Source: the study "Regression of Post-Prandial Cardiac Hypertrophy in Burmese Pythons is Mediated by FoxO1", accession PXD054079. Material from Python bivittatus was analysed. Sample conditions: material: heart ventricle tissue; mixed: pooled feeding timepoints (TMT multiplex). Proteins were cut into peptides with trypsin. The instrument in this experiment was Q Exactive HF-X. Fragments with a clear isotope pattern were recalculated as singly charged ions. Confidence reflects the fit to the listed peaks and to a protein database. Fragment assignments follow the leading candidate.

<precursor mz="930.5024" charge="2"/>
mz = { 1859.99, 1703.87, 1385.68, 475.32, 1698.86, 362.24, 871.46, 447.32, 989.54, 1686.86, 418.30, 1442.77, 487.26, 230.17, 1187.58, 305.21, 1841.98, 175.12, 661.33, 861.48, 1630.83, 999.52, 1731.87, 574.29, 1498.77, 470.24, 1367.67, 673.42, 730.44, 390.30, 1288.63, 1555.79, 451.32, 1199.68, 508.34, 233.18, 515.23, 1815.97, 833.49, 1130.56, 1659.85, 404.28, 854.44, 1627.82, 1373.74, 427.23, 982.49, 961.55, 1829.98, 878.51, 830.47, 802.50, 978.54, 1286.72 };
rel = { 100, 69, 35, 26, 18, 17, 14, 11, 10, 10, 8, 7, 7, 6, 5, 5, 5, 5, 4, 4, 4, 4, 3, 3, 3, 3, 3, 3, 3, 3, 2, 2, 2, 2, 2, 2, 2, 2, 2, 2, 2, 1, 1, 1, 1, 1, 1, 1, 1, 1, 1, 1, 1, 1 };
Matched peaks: [(175.12, "y1 +R"), (487.26, "y5"), (574.29, "y6 +S"), (661.33, "y7 +S"), (871.46, "y9 +PI"), (999.52, "y10 +Q"), (1130.56, "y11 +M"), (1187.58, "y12 +G"), (1288.63, "y13 +T"), (1385.68, "y14 +P"), (1498.77, "y15 +L"), (362.24, "b1 +(+304.21)-G"), (475.32, "b2 +L"), (673.42, "b4 +PT"), (730.44, "b5 +G"), (861.48, "b6 +M"), (989.54, "b7 +Q"), (1199.68, "b9 +PI"), (1286.72, "b10 +S"), (1373.74, "b11 +S"), (470.24, "y5-NH3"), (854.44, "y9-NH3"), (427.23, "y9-H2O(2+)"), (982.49, "y10-NH3"), (1367.67, "y14-H2O"), (447.32, "a2"), (833.49, "a6"), (961.55, "a7"), (1859.99, "precursor"), (515.23, "int PTGMQ"), (305.21, "whole tag")]
Leading candidate: (+304.21)-GLPTGMQPISSPGASR
Match confidence: almost certain, 99%
Could also be: nothing close
Precursor error: +0.4 ppm
Intensity explained: 65%
Backbone bonds with an ion: 11 of 15
Species: Python bivittatus
Order not shown by the fragments: P8-I9, P12-S15